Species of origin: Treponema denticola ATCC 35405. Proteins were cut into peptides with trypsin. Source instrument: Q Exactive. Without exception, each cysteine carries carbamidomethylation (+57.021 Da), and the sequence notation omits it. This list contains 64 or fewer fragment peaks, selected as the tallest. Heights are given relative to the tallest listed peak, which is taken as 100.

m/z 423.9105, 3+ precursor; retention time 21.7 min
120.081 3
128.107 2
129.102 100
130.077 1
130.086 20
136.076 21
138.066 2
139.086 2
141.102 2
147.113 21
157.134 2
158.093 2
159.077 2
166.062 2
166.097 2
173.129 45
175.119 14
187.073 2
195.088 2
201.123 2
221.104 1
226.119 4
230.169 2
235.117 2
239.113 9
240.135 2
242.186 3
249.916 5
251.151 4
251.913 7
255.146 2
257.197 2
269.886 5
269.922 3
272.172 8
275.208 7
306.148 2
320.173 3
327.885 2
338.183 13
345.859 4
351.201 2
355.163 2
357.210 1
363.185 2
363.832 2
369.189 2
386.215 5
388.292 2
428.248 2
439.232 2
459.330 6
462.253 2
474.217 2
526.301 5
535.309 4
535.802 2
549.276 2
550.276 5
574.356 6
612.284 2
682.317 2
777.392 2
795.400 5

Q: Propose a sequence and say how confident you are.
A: SLHTEKDALKK (prob. 99%)

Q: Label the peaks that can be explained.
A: y1-H2O 129.102 | y1-NH3 130.086 | y1 147.113 | a2 173.129 | b2 201.123 | y4^2+ 230.169 | y2-H2O 257.197 | y2 275.208 | b3-H2O 320.173 | b3 338.183 | y3 388.292 | int. KDAL 428.248 | b4 439.232 | y4 459.330 | int. TEKD 474.217 | y9-H2O^2+ 526.301 | y9^2+ 535.309 | y5 574.356

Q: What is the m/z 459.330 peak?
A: m/z 459.330 is labelled y4, which refers to the last 4 residues (ALKK), charge 1+.